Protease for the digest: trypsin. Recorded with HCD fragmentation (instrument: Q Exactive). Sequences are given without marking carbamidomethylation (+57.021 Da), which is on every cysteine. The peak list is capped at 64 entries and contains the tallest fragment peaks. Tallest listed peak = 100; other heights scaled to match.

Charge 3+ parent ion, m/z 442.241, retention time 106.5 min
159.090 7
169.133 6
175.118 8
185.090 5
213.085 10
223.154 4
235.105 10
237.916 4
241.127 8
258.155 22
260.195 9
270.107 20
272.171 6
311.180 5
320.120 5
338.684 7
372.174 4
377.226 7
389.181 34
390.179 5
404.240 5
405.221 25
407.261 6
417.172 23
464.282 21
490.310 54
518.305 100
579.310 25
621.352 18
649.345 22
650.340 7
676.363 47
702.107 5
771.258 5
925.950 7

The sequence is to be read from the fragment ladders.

Taking the precursor at m/z 442.241 with its charge of 3+, we get a neutral mass of 1323.701 Da.

y ions: C-terminus first, starting mass water plus a proton (19.018):
y2 260.195: +241.177 = a gap (could be K + L/I, in either order)
y3 407.261: +147.066 = F
y4 464.282: +57.021 = G
y5 579.310: +115.028 = D
y6 676.363: +97.053 = P
Intact peptide (MH+) less the final y ion: 648.35 = a gap (residues unknown)

b series, read from the N-terminus, starting from a proton (1.007):
b2 258.155: +257.148 = a gap (could be E + K, or R + T, in either order)
b3 405.221: +147.066 = F
b4 518.305: +113.084 = L/I
b5 649.345: +131.040 = M

These steps get as far as [gap 257.148]FLMPDGF[gap 241.177], leaving the gaps open. Read L as L or I.

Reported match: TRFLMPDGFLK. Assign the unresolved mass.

257.148 Da is TR, whose residues add up to 257.149.
241.177 Da is LK, whose residues add up to 241.179.
Whole peptide: calculated 1323.701 Da, measured 1323.701.

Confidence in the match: confident
Labelled peaks:
185.090,int(PD-CO)
213.085,int(PD)
241.127,b2-NH3
258.155,b2
260.195,y2
270.107,int(PDG)
320.120,int(DGF)
338.684,y6++
377.226,a3
405.221,b3
407.261,y3
417.172,int(PDGF)
464.282,y4
490.310,a4
518.305,b4
579.310,y5
621.352,a5
649.345,b5
676.363,y6